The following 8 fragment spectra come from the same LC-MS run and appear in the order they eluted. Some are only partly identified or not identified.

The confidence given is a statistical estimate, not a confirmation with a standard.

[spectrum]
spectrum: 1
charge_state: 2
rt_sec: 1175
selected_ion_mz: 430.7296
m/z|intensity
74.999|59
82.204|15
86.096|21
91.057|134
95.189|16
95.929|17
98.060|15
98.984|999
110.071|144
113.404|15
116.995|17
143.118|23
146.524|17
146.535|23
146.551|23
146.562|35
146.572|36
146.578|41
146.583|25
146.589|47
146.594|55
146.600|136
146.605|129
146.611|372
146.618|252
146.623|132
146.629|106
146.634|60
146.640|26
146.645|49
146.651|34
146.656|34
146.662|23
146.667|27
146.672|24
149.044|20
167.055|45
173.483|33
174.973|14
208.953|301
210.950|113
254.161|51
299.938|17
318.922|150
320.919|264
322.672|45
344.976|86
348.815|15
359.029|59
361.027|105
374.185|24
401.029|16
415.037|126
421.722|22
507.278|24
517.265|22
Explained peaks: none
Peptide candidates: none found
Measured neutral mass: 859.445 Da

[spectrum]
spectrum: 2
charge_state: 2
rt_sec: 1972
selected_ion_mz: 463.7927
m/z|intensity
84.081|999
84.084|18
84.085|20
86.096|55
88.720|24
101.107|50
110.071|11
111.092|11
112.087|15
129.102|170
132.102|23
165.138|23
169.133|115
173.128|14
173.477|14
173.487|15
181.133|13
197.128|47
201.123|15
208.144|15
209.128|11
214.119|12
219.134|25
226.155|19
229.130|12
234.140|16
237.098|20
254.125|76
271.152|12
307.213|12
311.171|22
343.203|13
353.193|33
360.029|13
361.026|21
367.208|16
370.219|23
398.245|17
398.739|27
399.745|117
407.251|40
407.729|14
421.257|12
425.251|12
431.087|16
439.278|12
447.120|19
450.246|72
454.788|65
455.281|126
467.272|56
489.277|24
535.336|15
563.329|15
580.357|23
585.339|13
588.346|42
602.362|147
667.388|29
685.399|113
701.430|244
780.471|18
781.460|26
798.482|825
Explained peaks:
* 84.08 = imm. K-17
* 798.48 = y7
* 701.43 = y6
* 602.36 = y5
* 455.28 = precursor-17^2+
* 399.75 = y7^2+
* 169.13 = int. PV-28
* 454.79 = precursor-18^2+
* 467.27 = int. PVNR
* 86.10 = imm. L/I
* 101.11 = a1
* 197.13 = int. PV
* 667.39 = int. PVNRIS
* 781.46 = y7-17
* 219.13 = y2
* 580.36 = int. PVNRI
* 132.10 = y1
* 370.22 = int. VNR
* 311.17 = int. PVN
* 226.16 = b2
* 780.47 = y7-18
* 398.25 = b7^2+
* 208.14 = b2-18
* 112.09 = imm. R-17
* 201.12 = y2-18
* 585.34 = y5-17
* 214.12 = int. VN
* 307.21 = b3-18
* 421.26 = b4-18
* 271.15 = int. NR
* 209.13 = b2-17
Peptide candidates:
- KPVNRISL [highly likely, 95%]
Calculated mass: 925.5709 Da
Bond coverage: 5 of 7
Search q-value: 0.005
Measured neutral mass: 925.571 Da

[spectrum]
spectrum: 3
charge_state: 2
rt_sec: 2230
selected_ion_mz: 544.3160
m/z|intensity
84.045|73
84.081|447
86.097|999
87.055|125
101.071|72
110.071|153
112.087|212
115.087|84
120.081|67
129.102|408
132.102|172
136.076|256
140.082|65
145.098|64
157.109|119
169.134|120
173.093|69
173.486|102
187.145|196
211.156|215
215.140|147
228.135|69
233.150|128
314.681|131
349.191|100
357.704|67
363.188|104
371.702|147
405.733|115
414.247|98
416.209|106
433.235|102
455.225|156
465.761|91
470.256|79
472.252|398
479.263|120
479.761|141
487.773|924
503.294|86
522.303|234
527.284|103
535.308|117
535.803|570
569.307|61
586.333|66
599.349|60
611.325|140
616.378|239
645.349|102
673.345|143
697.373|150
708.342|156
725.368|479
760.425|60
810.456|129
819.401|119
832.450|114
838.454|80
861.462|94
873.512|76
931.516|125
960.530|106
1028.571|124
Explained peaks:
* 86.10 = imm. L/I
* 535.80 = precursor-17^2+
* 725.37 = b6-17
* 472.25 = b4
* 616.38 = y5
* 112.09 = imm. R-17
* 132.10 = y1
* 455.23 = b4-17
* 371.70 = b6^2+
* 215.14 = y2-18
* 611.33 = b5-17
* 314.68 = b5^2+
* 233.15 = y2
* 87.06 = imm. N
* 931.52 = y8
* 535.31 = precursor-18^2+
* 832.45 = y7
* 363.19 = b6-17^2+
* 838.45 = b7-17
* 470.26 = b8-17^2+
* 599.35 = y5-17
Peptide candidates:
- RVTDRNITL [almost certain, 99%]
Calculated mass: 1086.6146 Da
Bond coverage: 7 of 8
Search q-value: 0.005
Measured neutral mass: 1086.617 Da

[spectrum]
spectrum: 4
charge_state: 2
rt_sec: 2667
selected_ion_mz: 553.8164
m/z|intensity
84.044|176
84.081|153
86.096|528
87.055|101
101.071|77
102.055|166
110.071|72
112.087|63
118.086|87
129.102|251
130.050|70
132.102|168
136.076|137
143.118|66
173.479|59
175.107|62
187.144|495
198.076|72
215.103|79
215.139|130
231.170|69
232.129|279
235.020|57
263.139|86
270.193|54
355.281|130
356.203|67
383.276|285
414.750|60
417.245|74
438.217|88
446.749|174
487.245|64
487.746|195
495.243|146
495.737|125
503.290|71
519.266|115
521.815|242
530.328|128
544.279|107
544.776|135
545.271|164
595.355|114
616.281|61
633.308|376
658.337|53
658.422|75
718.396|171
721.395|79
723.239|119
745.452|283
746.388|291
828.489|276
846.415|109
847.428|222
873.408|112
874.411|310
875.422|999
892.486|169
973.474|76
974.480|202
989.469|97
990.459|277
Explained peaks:
* 86.10 = imm. L/I
* 187.14 = a2
* 745.45 = y6
* 828.49 = y7-64
* 521.82 = precursor-64^2+
* 84.04 = imm. E-18
* 446.75 = y7^2+
* 892.49 = y7
* 132.10 = y1
* 102.06 = imm. E
* 84.08 = imm. K-17
* 215.14 = b2
* 530.33 = y4
* 658.42 = y5
* 417.25 = y3
* 503.29 = y8^2+
* 112.09 = imm. R-17
* 414.75 = y7-64^2+
Peptide candidates:
- TLM[+15.9949]SKLREL [almost certain, 99%]
Calculated mass: 1105.6165 Da
Bond coverage: 7 of 8
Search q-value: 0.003
Measured neutral mass: 1105.618 Da

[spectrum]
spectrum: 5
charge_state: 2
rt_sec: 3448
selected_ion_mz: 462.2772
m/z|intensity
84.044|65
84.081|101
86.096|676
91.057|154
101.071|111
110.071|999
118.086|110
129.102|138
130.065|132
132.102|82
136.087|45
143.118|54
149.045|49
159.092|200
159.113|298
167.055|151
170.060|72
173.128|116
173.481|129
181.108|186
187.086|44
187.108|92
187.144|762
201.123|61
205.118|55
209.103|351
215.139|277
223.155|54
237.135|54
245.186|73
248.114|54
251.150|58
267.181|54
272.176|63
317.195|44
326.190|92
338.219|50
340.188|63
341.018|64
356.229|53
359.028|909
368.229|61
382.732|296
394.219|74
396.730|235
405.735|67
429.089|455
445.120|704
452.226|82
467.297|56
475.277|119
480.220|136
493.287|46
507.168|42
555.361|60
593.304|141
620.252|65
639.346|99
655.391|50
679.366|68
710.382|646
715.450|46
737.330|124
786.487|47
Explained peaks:
* 110.07 = imm. H
* 86.10 = imm. L/I
* 209.10 = b2
* 396.73 = b7^2+
* 159.09 = imm. W
* 181.11 = a2
* 475.28 = b5-18
* 84.08 = imm. K-17
* 132.10 = y1
* 394.22 = b4
* 245.19 = y2
* 679.37 = b6
* 340.19 = b6^2+
* 248.11 = b3-18
* 356.23 = int. AGKV
* 786.49 = y7
* 715.45 = y6
* 493.29 = b5
Peptide candidates:
- HAGKVWLI [highly likely, 90%]
Calculated mass: 922.5389 Da
Bond coverage: 6 of 7
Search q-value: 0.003
Measured neutral mass: 922.540 Da
Likely also present: TLAGDVHIV, 2+, precursor 462.76. Ions: y1 118.09, b2 215.14, y3 368.23, y4 467.30, y6 639.35, y7 710.38

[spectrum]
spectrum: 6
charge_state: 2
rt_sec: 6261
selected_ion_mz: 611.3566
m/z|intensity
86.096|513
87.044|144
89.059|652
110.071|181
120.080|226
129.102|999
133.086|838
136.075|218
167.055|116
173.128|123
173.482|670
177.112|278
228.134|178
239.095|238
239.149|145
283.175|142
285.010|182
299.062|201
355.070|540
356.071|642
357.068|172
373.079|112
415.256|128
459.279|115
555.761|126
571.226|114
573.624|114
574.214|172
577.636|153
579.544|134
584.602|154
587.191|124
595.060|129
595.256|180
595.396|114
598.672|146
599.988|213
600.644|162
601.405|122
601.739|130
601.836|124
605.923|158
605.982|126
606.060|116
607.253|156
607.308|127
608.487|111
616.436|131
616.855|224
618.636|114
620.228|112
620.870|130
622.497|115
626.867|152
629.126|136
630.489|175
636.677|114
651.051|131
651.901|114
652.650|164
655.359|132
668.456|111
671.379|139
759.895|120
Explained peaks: none
Peptide candidates: no confident match
Measured neutral mass: 1220.699 Da

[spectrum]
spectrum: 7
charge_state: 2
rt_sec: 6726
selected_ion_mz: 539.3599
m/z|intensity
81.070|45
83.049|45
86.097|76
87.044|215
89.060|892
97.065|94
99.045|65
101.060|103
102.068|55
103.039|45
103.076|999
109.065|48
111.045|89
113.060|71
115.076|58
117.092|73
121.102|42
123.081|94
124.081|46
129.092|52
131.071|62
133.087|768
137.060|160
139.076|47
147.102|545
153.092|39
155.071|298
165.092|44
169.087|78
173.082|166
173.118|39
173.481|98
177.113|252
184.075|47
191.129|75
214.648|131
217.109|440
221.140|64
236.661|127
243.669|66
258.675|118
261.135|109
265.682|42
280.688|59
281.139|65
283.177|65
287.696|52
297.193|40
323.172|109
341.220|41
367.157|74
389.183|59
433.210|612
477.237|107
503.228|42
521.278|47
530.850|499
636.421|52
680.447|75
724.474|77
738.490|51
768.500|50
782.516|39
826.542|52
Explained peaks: none
Peptide candidates: unidentified
Measured neutral mass: 1076.705 Da

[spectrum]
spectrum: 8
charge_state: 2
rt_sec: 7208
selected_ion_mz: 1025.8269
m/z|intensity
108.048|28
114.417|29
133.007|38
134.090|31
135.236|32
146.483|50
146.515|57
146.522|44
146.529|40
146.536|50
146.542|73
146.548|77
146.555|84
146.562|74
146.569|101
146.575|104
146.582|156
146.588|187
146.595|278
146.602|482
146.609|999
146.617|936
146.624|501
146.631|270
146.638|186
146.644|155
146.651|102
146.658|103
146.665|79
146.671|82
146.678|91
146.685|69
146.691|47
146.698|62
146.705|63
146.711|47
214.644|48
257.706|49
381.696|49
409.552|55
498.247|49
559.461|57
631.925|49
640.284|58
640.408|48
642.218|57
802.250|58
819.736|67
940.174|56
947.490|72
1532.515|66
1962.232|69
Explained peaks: none
Peptide candidates: unassigned
Measured neutral mass: 2049.639 Da

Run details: Sample organism: Homo sapiens. Sample details: run type: fraction series; strain: SK-N-MC expressing HLA-A*02:01; material: cells; health: Ewing sarcoma; treatment: interferon gamma; dose: 100 IU/mL; time: 24 h; extract: HLA class I peptides (bb7.2 immunoprecipitation); fraction: 6. Peptides analyzed as is, no protease digest. For these measurements the instrument was Orbitrap Fusion and fragmentation was done by HCD.